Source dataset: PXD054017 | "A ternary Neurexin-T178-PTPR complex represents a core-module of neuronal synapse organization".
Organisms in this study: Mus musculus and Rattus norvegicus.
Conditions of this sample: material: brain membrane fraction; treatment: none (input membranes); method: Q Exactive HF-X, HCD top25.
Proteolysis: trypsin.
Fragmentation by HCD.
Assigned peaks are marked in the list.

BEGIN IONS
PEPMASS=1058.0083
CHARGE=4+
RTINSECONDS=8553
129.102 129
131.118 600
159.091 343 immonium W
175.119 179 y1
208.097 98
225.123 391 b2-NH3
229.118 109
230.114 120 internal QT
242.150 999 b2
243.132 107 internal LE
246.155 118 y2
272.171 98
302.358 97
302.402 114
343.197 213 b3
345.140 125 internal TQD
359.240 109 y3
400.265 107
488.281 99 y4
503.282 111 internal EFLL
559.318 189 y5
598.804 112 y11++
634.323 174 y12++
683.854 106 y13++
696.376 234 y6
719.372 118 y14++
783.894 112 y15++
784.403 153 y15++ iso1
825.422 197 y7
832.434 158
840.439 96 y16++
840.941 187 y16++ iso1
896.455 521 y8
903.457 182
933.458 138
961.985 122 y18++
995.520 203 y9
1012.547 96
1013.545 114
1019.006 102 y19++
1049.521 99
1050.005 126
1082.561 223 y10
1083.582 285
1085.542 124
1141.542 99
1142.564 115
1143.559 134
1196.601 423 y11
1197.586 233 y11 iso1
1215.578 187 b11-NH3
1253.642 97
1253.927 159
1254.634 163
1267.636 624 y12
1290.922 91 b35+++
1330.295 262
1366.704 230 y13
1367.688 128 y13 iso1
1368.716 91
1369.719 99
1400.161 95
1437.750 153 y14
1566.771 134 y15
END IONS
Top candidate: LQTQDGSEFLLQAKDEEEMNGWLEAVANSVAEHAEIAR (99%)
Theoretical neutral mass: 4228.0019 Da | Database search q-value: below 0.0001
Probably co-isolated: DLLSWMDGIAGQIGAADKPR (2+, m/z 1057.54): b2 = 229.118; y2 = 272.171; y3 = 400.265; y10 = 1012.547; y11 = 1083.582; y14 = 1368.716